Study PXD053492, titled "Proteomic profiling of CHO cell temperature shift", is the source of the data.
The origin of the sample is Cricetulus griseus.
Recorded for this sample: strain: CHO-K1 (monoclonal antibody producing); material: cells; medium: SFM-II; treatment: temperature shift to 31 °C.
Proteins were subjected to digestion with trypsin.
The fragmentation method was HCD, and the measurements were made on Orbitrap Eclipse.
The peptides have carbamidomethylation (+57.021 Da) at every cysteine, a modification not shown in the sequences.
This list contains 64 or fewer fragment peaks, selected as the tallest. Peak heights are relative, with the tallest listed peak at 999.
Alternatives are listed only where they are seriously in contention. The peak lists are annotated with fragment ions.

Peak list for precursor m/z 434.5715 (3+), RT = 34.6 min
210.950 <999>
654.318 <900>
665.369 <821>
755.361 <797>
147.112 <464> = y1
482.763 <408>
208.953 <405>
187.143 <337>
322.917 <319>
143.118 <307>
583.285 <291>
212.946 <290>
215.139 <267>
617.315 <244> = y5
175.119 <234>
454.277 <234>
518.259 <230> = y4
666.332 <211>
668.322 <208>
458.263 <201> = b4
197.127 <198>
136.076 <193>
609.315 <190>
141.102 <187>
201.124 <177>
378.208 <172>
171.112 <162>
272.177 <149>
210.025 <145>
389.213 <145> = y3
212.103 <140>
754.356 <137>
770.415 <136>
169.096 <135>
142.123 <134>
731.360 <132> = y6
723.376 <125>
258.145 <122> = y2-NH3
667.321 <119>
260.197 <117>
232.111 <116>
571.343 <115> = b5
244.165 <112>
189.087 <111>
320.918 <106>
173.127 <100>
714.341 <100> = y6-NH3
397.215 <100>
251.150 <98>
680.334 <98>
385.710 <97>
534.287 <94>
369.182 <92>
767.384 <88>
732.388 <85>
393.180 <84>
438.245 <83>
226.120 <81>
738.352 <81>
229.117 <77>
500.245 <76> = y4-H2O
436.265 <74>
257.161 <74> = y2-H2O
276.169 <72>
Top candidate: SKELLNVENQK (very likely)
Modified residues: none
Formula: C55H96N16O20
Precursor error: -4.6 ppm
Bond coverage: 6 of 10
Neutral mass: 1300.693 Da
Residues the ladder does not order: S1-L4, N9-Q10